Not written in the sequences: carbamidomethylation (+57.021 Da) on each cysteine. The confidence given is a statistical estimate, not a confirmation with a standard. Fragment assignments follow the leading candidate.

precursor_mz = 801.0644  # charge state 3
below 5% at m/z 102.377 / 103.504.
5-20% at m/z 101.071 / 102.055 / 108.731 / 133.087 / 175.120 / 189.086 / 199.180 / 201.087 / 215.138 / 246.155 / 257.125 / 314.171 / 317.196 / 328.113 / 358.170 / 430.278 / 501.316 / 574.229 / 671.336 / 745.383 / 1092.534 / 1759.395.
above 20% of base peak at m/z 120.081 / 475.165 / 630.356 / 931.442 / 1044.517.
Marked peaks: y1 +R 175.120, y2 +A 246.155, y3 +A 317.196, y4 +L 430.278, y5 +A 501.316, y6 +E 630.356, y7 +D 745.383, y9 +EG 931.442, y10 +L 1044.517, b4 475.165, b5 +V 574.229, b3-H2O 328.113, a2 189.086, AE internal 201.087, QQ internal 257.125, IAE internal 314.171, TQQ internal 358.170, imm Q 101.071, imm E 102.055
Best hit: DTEEVTQQIAEILEGDEALAAR (secure, 99%)
PTMs: none
Chemical formula: C100H165N27O41
Calculated monoisotopic mass: 2400.1656 Da
Mass error: +2.4 ppm
Share of listed intensity explained: 81%
Cleavages seen: 11 of 21
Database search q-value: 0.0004
Protein match: Nucleolar protein 56 (Tb08.10J17.600, Q580Z5)
Protein positions: 232-253
Protein's organism: Trypanosoma brucei
Order taken from the database: D1-E4, T6-I12, E14-G15

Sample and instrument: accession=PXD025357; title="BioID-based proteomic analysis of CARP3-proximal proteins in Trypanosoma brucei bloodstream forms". The sample material stems from Trypanosoma brucei. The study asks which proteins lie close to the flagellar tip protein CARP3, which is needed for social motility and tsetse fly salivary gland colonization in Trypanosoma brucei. Conditions of this sample: material: cells; time: bloodstream form. Enzyme: trypsin. For these measurements the instrument was Q Exactive. Fragment peaks have been charge-reduced to 1+ wherever their charge could be determined.